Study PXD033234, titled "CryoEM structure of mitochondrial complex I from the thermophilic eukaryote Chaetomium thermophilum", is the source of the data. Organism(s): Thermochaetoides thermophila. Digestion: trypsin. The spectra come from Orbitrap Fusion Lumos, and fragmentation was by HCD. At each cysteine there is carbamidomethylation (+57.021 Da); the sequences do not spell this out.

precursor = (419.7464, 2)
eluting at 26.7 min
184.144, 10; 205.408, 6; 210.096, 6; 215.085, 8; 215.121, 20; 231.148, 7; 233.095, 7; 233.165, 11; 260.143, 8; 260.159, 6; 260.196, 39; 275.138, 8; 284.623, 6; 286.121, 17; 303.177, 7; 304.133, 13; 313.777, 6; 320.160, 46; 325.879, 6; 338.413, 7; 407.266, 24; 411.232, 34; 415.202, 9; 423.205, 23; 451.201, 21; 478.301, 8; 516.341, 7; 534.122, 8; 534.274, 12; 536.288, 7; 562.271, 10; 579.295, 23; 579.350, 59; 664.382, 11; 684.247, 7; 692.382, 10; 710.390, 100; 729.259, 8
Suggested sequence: KMTAFIK
Confidence: very high, 99%
Close rivals: -
Molecular formula: C39H67N9O9S
Calculated monoisotopic mass: 837.4782 Da
Matched intensity: 71%
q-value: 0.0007
Source protein: Vacuolar ATP synthase subunit e-like protein (CTHT_0012830, G0S198)
Observed mass: 837.478 Da
Peaks accounted for: 260.196 -> y(2) | 407.266 -> y(3) | 478.301 -> y(4) | 579.350 -> y(5) | 710.390 -> y(6) | 260.143 -> b(2) | 579.295 -> b(5) | 692.382 -> b(6) | 415.202 -> b(4)-NH3 | 562.271 -> b(5)-NH3 | 664.382 -> a(6) | 411.232 -> prec-NH3(2+) | 215.085 -> internal MT-H2O | 233.095 -> internal MT | 286.121 -> internal MTA-H2O | 304.133 -> internal MTA | 320.160 -> internal TAF | 451.201 -> internal MTAF